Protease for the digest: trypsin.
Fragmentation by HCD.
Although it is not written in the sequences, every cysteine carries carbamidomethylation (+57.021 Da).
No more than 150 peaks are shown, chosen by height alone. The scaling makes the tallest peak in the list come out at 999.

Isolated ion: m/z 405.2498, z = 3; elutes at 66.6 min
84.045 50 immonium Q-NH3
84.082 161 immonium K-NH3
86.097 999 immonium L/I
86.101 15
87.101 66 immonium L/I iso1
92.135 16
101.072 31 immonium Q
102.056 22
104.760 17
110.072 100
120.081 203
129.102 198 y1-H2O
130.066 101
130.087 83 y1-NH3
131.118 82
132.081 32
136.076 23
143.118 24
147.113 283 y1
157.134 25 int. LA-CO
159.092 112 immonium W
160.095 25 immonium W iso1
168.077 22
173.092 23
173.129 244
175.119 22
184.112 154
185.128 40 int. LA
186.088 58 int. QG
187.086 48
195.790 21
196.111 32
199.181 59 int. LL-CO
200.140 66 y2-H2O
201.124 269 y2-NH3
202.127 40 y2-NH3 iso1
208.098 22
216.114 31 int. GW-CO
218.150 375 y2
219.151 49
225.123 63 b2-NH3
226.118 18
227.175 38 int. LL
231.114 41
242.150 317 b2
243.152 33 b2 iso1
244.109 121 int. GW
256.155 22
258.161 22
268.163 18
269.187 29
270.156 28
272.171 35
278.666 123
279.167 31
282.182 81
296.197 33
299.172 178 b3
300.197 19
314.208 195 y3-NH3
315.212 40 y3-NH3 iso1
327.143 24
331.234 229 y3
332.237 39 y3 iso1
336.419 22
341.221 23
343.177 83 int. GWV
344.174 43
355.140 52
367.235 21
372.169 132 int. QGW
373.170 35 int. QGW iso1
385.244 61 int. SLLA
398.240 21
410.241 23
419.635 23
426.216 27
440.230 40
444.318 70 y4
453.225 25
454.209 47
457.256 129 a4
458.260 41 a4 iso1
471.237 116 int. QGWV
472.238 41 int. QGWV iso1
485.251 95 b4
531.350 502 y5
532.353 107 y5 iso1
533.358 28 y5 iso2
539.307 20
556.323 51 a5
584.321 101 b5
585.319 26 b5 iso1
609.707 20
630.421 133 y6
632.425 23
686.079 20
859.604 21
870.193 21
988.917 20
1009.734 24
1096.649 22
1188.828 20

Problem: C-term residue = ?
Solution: K, lysine.

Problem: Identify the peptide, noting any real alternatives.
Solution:
1. IQGWVVSLLAK [0.99]

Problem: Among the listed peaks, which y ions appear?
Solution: y1, y2, y3, y4, y5 and y6.

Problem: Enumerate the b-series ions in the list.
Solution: b2, b3, b4 and b5.

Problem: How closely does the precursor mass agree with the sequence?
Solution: Theoretical m/z 405.2483; mass error +3.7 ppm.